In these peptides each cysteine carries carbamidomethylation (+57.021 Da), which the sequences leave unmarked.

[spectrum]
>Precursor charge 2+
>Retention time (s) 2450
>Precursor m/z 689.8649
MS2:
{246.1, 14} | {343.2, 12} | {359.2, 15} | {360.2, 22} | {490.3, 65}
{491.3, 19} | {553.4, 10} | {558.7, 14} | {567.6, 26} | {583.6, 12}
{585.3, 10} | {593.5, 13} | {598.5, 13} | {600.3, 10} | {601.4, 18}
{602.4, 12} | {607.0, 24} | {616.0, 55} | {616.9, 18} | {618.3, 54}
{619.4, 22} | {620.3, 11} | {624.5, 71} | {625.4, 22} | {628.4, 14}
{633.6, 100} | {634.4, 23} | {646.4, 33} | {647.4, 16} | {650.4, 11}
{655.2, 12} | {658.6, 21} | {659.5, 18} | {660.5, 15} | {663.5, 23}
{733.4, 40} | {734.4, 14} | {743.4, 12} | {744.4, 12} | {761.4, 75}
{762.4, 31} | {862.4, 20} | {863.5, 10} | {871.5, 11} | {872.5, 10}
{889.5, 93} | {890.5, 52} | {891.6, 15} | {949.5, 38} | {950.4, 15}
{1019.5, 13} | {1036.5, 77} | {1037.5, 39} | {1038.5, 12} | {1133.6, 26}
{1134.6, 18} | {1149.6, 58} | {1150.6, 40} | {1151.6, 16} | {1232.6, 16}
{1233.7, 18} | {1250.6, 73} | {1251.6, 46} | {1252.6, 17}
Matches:
* KTISSEDKPFNL | 99%
Precursor error: +0.9 ppm
Intensity explained: 66%
Backbone bonds with an ion: 10 of 11
Order not shown by the fragments: P9-F10
Peak identities:
| m/z | ion |
|---|---|
| 246.1 | y2 |
| 490.3 | y4 |
| 618.3 | y5 |
| 733.4 | y6 |
| 862.4 | y7 |
| 949.5 | y8 |
| 1036.5 | y9 |
| 1149.6 | y10 |
| 1250.6 | y11 |
| 343.2 | b3 |
| 646.4 | b6 |
| 761.4 | b7 |
| 889.5 | b8 |
| 1133.6 | b10 |
| 624.5 | b11^2 |
| 600.3 | y5-18 |
| 1019.5 | y9-17 |
| 1232.6 | y11-18 |
| 628.4 | b6-18 |
| 743.4 | b7-18 |
| 744.4 | b7-17 |
| 871.5 | b8-18 |
| 491.3 | y4 M+1 |
| 619.4 | y5 M+1 |
| 647.4 | b6 M+1 |
| 734.4 | y6 M+1 |
| 762.4 | b7 M+1 |
| 863.5 | y7 M+1 |
| 890.5 | b8 M+1 |
| 950.4 | y8 M+1 |
| 1037.5 | y9 M+1 |
| 1134.6 | b10 M+1 |
| 1150.6 | y10 M+1 |
| 1251.6 | y11 M+1 |

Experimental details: Conditions of this sample: organism: Mus musculus gut microbiota; material: stool; treatment: 15N-labelled diet; mixture: labelled sample plus unlabelled day 0 reference. The protease used was trypsin. Instrument: LTQ Orbitrap Elite (fragmentation by CID). The fragment scans are low resolution (about ±0.5 m/z).